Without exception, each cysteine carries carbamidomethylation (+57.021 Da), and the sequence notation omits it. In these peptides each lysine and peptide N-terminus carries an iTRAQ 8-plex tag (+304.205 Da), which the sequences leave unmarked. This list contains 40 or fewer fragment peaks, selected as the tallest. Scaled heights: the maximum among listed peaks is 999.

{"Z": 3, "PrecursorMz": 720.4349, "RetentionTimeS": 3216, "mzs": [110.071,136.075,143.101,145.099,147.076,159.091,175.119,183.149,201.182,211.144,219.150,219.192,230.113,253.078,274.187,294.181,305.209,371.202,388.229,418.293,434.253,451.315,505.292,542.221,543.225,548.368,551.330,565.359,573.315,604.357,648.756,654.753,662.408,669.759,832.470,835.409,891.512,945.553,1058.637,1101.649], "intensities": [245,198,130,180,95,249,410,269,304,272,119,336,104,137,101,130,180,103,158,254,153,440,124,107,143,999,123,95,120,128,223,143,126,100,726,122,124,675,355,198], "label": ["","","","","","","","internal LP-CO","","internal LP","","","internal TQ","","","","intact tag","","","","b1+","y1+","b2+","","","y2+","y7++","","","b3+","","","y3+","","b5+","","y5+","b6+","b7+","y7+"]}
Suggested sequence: EAVDLLLPLTQNPK (prob. 99%)
Theoretical neutral mass: 2158.2823 Da
Error: +0.3 ppm
Bonds covered: 10 of 13
Protein match: Cytoskeleton-associated protein 5 (C7M84_025423, A0A3R7PYV2)
Protein's organism: Penaeus vannamei
Order not shown by the fragments: D4-L5, P8-L9, T10-Q11

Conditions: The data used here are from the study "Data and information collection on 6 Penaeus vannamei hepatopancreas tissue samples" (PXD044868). The sample was prepared from Penaeus vannamei. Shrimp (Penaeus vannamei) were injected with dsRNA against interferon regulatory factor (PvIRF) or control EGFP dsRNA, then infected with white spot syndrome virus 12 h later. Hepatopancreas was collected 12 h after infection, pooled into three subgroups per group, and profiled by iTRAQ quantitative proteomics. Recorded for this sample: material: hepatopancreas; treatment: white spot syndrome virus infection; time: 12 h post infection. Proteolysis: trypsin. The mass spectrometer was Q Exactive HF.